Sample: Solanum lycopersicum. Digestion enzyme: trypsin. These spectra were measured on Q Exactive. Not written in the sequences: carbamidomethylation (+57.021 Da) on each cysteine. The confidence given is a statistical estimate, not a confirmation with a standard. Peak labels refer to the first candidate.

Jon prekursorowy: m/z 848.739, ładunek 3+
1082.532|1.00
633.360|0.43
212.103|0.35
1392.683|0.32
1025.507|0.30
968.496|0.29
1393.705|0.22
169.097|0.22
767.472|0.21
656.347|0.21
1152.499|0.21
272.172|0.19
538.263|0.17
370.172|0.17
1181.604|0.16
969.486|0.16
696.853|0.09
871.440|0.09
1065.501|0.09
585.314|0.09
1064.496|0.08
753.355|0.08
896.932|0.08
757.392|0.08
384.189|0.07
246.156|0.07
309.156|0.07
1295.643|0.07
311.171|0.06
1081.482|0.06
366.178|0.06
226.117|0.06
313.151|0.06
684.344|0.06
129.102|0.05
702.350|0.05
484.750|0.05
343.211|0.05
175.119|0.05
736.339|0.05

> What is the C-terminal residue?
Arginine, R.

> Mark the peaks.
internal AP	169.097
y1	175.119
internal NP	212.103
y2	272.172
internal PNV	311.171
b4	313.151
y3	343.211
b5-H2O	366.178
internal PSAN	370.172
b5	384.189
y9²⁺	484.750
internal PAPSAN	538.263
y5	585.314
y6	656.347
y14²⁺	696.853
b9-NH3	736.339
b9	753.355
y7	757.392
y8	871.440
y9	968.496
y10	1025.507
y11-NH3	1065.501
b12	1081.482
y11	1082.532
b13	1152.499
y12	1181.604
y13	1295.643
y14	1392.683

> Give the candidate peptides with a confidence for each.
GSAPAPSANPACAPNVGGPNTAQNAPR
Match confidence: 99%